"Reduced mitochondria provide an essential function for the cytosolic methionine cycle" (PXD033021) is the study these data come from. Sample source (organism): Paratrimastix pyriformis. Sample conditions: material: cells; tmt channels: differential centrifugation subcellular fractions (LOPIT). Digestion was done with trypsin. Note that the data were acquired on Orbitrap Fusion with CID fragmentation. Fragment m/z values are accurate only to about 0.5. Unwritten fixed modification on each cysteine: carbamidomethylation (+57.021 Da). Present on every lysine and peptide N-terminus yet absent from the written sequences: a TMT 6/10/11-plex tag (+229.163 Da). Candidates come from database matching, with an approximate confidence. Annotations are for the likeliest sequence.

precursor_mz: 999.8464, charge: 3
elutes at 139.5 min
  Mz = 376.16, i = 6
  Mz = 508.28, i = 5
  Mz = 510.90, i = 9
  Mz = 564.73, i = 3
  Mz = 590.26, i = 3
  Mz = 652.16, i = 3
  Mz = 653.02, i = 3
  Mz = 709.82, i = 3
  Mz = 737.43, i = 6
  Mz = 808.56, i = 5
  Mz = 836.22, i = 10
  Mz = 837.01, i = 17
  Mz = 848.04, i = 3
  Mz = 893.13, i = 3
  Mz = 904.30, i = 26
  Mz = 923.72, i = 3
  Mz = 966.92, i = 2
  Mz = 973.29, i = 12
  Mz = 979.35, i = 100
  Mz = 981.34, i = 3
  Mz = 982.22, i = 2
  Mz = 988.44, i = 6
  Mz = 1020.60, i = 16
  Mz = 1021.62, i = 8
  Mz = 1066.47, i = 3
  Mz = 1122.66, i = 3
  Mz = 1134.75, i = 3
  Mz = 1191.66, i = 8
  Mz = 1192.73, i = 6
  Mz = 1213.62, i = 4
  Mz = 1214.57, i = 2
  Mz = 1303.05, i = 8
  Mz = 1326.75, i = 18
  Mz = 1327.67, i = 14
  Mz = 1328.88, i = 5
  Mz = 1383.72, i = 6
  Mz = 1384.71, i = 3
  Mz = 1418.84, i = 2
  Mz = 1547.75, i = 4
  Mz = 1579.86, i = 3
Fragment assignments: 376.16 = y1, 590.26 = y3, 737.43 = y4, 1020.60 = y7, 510.90 = y7(2+), 1134.75 = y8, 1191.66 = y9, 1418.84 = y11, 709.82 = y11(2+), 836.22 = y14(2+), 893.13 = y15(2+), 966.92 = y16(2+), 508.28 = b2, 1066.47 = b7, 1213.62 = b8, 1326.75 = b9, 1383.72 = b10, 1579.86 = b12, 904.30 = b14(2+), 1303.05 = b22-H2O(2+) or b22-NH3(2+), 1021.62 = y7 isotope, 1192.73 = y9 isotope, 1214.57 = b8 isotope, 1327.67 = b9 isotope, 1384.71 = b10 isotope
Proposed peptide: MM[Oxidation]NNTNDFIGPVNLGNPGEFTIK (0.70) / M[Oxidation]MNNTNDFIGPVNLGNPGEFTIK (0.25)
Organism: Paratrimastix pyriformis